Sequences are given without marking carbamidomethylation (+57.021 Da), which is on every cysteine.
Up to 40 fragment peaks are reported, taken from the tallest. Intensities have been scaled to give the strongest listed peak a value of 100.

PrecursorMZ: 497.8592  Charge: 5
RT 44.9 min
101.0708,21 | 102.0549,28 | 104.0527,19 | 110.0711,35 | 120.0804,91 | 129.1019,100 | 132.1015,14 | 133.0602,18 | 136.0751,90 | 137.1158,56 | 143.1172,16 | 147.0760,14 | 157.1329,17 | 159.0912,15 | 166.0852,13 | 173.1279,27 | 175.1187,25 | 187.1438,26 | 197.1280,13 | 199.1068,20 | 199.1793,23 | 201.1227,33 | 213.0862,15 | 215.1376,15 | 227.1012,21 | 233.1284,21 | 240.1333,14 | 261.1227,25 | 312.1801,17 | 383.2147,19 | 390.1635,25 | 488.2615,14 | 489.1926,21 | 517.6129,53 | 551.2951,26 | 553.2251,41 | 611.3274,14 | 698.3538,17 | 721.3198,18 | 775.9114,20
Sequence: PYQ(+0.98)YPALTPEQKKELSDIAHR
ID confidence: secure
PTMs: deamidation on Q3 | Formula: C112H173N29O35 | Explained intensity: 59% | Bond coverage: 11 of 20 | Observed mass: 2484.260 Da | Order not shown by the fragments: P1-Y2, P5-A6, P9-L15, D17-I18
Explained peaks:
- y1+, 175.12
- y2+, 312.18
- y3+, 383.21
- y5+, 611.33
- y6+, 698.35
- y13++, 775.91
- y13+++, 517.61
- y14+++, 551.30
- b2+, 261.12
- b3+, 390.16
- b4+, 553.23
- b6+, 721.32
- a2+, 233.13
- LS-CO internal, 173.13
- LT-CO internal, 187.14
- LT-H2O internal, 197.13
- TP internal, 199.11
- LS internal, 201.12
- LT internal, 215.14
- PE internal, 227.10
- immonium Q, 101.07
- immonium E, 102.05
- immonium H, 110.07
- immonium Y, 136.08

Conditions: The sample analysed here came from Homo sapiens. The study combines limited proteolysis with SILAC to find proteins whose conformation differs between the non-tumorigenic breast epithelial cell line MCF-10A and the breast cancer cell line MCF-7. Lysates from the two labelled cell lines were mixed and digested either with proteinase K then trypsin, or with trypsin alone. MCF-7 versus MCF-7 mixes served as a null control. Recorded for this sample: material: cell lysate; method: SILAC, Q Exactive; silac pair: MCF-10A vs MCF-7. For digestion, trypsin was used. Fragmentation technique: HCD.